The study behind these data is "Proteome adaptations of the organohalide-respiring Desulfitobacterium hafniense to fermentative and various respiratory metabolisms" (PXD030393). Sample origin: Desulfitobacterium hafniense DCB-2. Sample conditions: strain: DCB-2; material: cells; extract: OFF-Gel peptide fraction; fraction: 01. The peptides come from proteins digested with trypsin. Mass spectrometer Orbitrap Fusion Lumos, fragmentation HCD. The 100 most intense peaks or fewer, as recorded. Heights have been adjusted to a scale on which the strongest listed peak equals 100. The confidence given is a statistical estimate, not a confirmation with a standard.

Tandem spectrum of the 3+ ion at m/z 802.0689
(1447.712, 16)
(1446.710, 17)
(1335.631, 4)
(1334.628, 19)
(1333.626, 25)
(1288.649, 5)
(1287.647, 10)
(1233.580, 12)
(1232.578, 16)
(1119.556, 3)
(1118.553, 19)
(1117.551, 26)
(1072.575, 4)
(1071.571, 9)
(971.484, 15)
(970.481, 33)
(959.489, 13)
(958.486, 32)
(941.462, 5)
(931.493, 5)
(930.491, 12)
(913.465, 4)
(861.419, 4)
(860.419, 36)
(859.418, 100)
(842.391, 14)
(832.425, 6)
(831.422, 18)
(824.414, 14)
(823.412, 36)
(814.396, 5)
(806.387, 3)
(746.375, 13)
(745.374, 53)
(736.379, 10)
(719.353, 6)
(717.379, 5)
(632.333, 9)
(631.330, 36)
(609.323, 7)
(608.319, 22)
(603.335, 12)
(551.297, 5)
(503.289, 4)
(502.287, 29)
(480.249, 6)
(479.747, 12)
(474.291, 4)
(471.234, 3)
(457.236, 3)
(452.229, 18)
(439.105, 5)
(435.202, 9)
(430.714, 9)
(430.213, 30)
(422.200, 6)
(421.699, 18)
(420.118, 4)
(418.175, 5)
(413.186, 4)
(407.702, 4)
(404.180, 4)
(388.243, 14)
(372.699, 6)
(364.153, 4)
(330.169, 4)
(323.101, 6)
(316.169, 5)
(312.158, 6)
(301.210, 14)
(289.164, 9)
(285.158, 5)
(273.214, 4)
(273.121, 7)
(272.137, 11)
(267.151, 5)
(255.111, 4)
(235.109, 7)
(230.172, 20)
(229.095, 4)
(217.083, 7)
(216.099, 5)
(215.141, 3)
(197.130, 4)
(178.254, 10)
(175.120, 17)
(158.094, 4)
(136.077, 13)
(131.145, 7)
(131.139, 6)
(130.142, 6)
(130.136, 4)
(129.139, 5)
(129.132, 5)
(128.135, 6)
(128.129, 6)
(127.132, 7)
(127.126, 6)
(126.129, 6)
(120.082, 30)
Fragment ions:
* 120.082 = imm(F)
* 126.129 = reporter ion
* 127.126 = reporter ion
* 127.132 = reporter ion
* 128.129 = reporter ion
* 128.135 = reporter ion
* 129.132 = reporter ion
* 129.139 = reporter ion
* 130.136 = reporter ion
* 130.142 = reporter ion
* 131.139 = reporter ion
* 131.145 = reporter ion
* 136.077 = imm(Y)
* 158.094 = y1-NH3+
* 175.120 = y1+
* 197.130 = internal LT-H2O
* 215.141 = internal LT
* 216.099 = internal SQ
* 217.083 = internal TD
* 229.095 = internal NN
* 230.172 = cleaved tag
* 235.109 = internal FS
* 255.111 = internal SQG-H2O
* 272.137 = y2-NH3+
* 273.121 = internal SQG
* 273.214 = a1+
* 285.158 = internal QGV
* 289.164 = y2+
* 301.210 = b1+
* 312.158 = internal LTD-H2O
* 330.169 = internal LTD
* 364.153 = internal TDF
* 388.243 = b2+
* 435.202 = y3-NH3+
* 452.229 = y3+
* 474.291 = a3+
* 502.287 = b3+
* 503.289 = b3+ 13C
* 551.297 = y4+
* 603.335 = a4+
* 608.319 = y5+
* 609.323 = y5+ 13C
* 631.330 = b4+
* 632.333 = b4+ 13C
* 717.379 = a5+
* 719.353 = y6-NH3+
* 736.379 = y6+
* 745.374 = b5+
* 746.375 = b5+ 13C
* 806.387 = y7-NH3+
* 823.412 = y7+
* 824.414 = y7+ 13C
* 831.422 = a6+
* 832.425 = a6+ 13C
* 842.391 = b6-NH3+
* 859.418 = b6+
* 860.419 = b6+ 13C
* 861.419 = b6+ 13C2
* 930.491 = a7+
* 931.493 = a7+ 13C
* 941.462 = b7-NH3+
* 958.486 = b7+
* 959.489 = b7+ 13C
* 970.481 = y8+
* 971.484 = y8+ 13C
* 1071.571 = b8+
* 1072.575 = b8+ 13C
* 1117.551 = y9+
* 1118.553 = y9+ 13C
* 1119.556 = y9+ 13C2
* 1232.578 = y10+
* 1233.580 = y10+ 13C
* 1287.647 = b10+
* 1288.649 = b10+ 13C
* 1333.626 = y11+
* 1334.628 = y11+ 13C
* 1335.631 = y11+ 13C2
* 1446.710 = y12+
* 1447.712 = y12+ 13C
Suggested sequence: (tmt)-ASNENNVLTDFFSQGVYNR (very high, 99%)
Chemical formula: C102[13C]4H159N28[15N]O35
Calculated mass: 2403.1658 Da
Share of listed intensity explained: 87%
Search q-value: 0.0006
Protein match: Threonine synthase (Dhaf_3053, B8G015)
Residues: 287-305
Protein's organism: Desulfitobacterium hafniense
Precursor neutral mass: 2403.185 Da
Order not shown by the fragments: none